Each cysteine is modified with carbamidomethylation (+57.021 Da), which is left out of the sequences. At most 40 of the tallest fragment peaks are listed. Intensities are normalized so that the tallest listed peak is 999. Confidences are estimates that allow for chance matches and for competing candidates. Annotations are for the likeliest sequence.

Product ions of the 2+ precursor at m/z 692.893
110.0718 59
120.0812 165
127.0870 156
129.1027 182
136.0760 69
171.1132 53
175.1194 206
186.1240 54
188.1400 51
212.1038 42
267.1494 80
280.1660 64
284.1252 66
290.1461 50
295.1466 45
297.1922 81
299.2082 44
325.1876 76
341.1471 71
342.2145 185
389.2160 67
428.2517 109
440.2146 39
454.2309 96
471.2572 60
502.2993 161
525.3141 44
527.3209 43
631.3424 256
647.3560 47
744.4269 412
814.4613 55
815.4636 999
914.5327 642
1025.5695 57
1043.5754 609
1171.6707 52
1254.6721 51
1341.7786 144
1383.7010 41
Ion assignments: 175.1194 -> y(1), 290.1461 -> y(2), 389.2160 -> y(3), 502.2993 -> y(4), 631.3424 -> y(5), 744.4269 -> y(6), 815.4636 -> y(7), 914.5327 -> y(8), 1043.5754 -> y(9), 171.1132 -> b(2), 342.2145 -> b(3), 471.2572 -> b(4), 1025.5695 -> y(9)-H2O, 1254.6721 -> y(11)-NH3, 325.1876 -> b(3)-NH3, 454.2309 -> b(4)-NH3
Candidate: LGK[Carbamyl]EVALELVDR
Confidence: probable
Not ruled out: nothing close
Formula: C60H105N17O20; Backbone bonds with an ion: 10 of 11; Order taken from the database: L1-G2

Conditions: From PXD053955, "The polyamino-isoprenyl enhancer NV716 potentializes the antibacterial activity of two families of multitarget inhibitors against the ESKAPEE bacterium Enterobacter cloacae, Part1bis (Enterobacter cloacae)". Sampled organism(s): Enterobacter cloacae. Recorded for this sample: strain: ATCC 23355; material: cell lysate; extract: streptavidin enrichment of click-labelled proteins. Protease: trypsin. Recorded on Q Exactive Plus. Charge deconvolution was applied to those fragments whose charge was readable.